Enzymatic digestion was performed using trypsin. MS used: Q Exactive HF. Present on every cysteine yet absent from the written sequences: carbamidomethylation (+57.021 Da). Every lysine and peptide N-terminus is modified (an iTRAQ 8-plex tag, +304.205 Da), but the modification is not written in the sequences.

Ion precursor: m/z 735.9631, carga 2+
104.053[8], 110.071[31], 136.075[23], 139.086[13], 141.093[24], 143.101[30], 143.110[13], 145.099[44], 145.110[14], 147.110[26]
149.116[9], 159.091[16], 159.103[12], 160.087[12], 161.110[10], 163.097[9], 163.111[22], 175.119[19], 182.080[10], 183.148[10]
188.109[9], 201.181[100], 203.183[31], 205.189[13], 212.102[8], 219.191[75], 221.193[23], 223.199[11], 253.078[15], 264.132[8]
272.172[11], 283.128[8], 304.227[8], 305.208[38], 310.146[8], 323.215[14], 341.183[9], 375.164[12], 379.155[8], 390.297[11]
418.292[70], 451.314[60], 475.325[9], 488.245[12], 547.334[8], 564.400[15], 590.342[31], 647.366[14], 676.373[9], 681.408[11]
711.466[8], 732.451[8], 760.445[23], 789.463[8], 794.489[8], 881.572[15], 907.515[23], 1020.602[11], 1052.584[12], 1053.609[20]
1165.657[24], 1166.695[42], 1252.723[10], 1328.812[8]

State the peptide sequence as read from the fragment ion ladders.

Given a precursor m/z of 735.9631 and a charge of 2+, the neutral mass equals 1469.912 Da.

y series read C-terminus first; origin at water plus a proton (19.018):
y1 451.314: +432.296 = K(+304.21)
y2 564.400: +113.086 = L/I
y3 711.466: +147.066 = F
y5 881.572: +170.106 = possibly A + V, or G + L/I (order not shown)
y7 1053.609: +172.037 = possibly D + G (order not shown)
The gap from the last y ion to the whole peptide (MH+) is 417.31, which corresponds to L/I with the terminal +304.21

b ladder, read from the N-terminal end, beginning with a proton (1.007):
b1 418.292: +417.285 = L/I with the terminal +304.21
b2 475.325: +57.033 = G
b3 590.342: +115.017 = D
b4 647.366: +57.024 = G
b5 760.445: +113.079 = L/I
b6 907.515: +147.070 = F
b7 1020.602: +113.087 = L/I
End of the b ladder to MH+ - H2O: 432.31 = K(+304.21)

The matched sequence, LGDGLFLK, has a theoretical mass of 1469.907 Da. Telling L from I takes more than these masses.

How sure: secure, 99%
Ions assigned: 451.314: y1 | 564.400: y2 | 711.466: y3 | 881.572: y5 | 1053.609: y7 | 418.292: b1 | 475.325: b2 | 590.342: b3 | 647.366: b4 | 760.445: b5 | 907.515: b6 | 1020.602: b7 | 390.297: a1 | 732.451: a5